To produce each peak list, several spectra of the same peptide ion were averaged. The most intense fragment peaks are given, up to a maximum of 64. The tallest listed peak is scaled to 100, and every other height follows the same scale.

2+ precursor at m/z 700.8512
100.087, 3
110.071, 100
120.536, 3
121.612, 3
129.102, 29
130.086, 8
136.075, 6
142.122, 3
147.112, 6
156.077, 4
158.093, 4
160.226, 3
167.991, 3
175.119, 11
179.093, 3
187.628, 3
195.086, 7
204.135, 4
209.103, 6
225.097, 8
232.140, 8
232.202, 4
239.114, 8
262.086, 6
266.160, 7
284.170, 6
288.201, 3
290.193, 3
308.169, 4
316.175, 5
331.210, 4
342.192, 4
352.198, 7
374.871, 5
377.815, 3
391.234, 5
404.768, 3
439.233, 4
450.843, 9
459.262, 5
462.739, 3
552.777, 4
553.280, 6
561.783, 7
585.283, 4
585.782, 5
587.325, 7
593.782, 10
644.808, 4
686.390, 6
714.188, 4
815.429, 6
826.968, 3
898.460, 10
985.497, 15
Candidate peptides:
#1 LTHSM[Oxidation]EVQQVGR: 99%
Chemical formula: C57H97N19O20S | Theoretical neutral mass: 1399.6878 Da | Protein: Deoxyguanosinetriphosphate triphosphohydrolase (dgt, P15723) | Location: 67-78 | Protein's organism: Escherichia coli | Stretches of unproven order: L1-T2
Explained peaks:
175.119 y1+
232.140 y2+
331.210 y3+
459.262 y4+
587.325 y5+
686.390 y6+
815.429 y7+
593.782 y10++
352.198 b3+
439.233 b4+
585.283 b10++
158.093 y1-NH3+
898.460 y8-CH4SO+
985.497 y9-CH4SO+
561.783 y10-CH4SO++
225.097 HS internal
239.114 TH internal
110.071 immonium H
585.782 b10++ isotope

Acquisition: The specimen is from Escherichia coli. MS2 fragmentation method: HCD.